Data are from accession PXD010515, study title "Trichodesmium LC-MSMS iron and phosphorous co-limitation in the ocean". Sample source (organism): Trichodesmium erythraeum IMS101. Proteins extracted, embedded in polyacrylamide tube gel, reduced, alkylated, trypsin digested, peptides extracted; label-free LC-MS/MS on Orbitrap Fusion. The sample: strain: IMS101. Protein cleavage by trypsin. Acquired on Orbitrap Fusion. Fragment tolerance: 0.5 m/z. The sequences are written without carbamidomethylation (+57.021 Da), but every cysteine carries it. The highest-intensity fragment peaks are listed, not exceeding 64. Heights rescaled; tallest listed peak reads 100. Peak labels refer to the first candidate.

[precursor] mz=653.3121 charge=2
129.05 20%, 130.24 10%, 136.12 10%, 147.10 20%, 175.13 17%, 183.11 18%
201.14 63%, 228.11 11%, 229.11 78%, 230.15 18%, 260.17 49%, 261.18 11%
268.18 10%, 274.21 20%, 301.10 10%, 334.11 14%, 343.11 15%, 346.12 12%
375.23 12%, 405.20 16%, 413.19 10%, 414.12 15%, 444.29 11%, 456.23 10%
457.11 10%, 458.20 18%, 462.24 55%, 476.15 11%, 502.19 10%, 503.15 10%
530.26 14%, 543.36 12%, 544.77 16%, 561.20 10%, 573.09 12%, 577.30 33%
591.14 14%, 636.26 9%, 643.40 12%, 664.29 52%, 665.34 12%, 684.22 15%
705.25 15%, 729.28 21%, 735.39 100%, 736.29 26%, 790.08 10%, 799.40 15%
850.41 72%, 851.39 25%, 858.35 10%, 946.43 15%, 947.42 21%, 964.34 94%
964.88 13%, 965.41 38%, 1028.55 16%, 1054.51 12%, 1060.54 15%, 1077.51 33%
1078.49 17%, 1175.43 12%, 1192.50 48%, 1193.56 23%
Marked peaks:
147.10	y1+
260.17	y2+
375.23	y3+
462.24	y4+
577.30	y5+
664.29	y6+
735.39	y7+
850.41	y8+
964.34	y9+
1077.51	y10+
1192.50	y11+
229.11	b2+
456.23	b4+
729.28	b7+
129.05	y1-H2O+
946.43	y9-H2O+
947.42	y9-NH3+
201.14	a2+
543.36	a5+
665.34	y6+ isotope
736.29	y7+ isotope
851.39	y8+ isotope
1078.49	y10+ isotope
1193.56	y11+ isotope
Putative peptide: IDINDASDSDLK
Estimated probability: 0.99
Modified residues: none
Molecular formula: C53H88N14O24
Explained intensity: 63%
Backbone bonds with an ion: 11 of 11
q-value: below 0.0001
Protein's organism: Trichodesmium erythraeum
Stretches of unproven order: none